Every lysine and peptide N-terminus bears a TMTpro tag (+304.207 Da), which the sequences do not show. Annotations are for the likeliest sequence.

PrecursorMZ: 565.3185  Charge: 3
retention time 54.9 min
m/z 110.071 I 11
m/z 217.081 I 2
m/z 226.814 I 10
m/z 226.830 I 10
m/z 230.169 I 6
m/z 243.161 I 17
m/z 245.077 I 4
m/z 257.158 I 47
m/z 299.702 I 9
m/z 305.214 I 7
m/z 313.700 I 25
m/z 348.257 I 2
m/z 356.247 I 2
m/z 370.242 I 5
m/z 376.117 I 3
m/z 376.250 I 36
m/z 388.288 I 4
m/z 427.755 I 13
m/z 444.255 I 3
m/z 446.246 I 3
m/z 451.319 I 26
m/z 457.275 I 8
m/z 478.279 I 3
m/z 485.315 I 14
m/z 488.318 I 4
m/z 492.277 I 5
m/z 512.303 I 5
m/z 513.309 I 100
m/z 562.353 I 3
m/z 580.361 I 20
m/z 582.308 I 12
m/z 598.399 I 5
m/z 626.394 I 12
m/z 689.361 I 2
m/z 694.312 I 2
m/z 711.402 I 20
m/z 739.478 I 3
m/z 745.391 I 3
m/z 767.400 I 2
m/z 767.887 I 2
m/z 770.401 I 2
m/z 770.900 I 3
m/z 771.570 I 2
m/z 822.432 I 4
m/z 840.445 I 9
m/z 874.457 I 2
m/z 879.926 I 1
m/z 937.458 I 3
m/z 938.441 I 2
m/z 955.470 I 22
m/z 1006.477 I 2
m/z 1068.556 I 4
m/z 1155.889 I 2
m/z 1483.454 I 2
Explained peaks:
451.319 → y1 +K
580.361 → y2 +E
711.402 → y3 +M
840.445 → y4 +E
955.470 → y5 +N[+0.9840]
1068.556 → y6 +L
376.250 → b1 +A
513.309 → b2 +H
257.158 → b2++
626.394 → b3 +I
313.700 → b3++
739.478 → b4 +L
370.242 → b4++
427.755 → b5++ +N[+0.9840]
492.277 → b6++ +E
562.353 → y2-H2O
822.432 → y4-H2O
937.458 → y5-H2O
938.441 → y5-NH3
348.257 → a1
485.315 → a2
598.399 → a3
217.081 → internal-N[+0.9840]E-CO
245.077 → internal-N[+0.9840]E
376.117 → internal-N[+0.9840]EM
110.071 → H immonium
305.214 → cleaved tag
Assignment: AHILN[+0.9840]EMEK (confident)
Formula: C62[13C]14H126N14[15N]4O22S
Monoisotopic mass: 1692.9366 Da
Precursor mass error: -1.7 ppm
Matched intensity: 77%
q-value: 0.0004
Species: Bdellovibrio bacteriovorus
Measured neutral mass: 1692.934 Da

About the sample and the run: Proteolysis: trypsin. Instrument used: Orbitrap Fusion Lumos.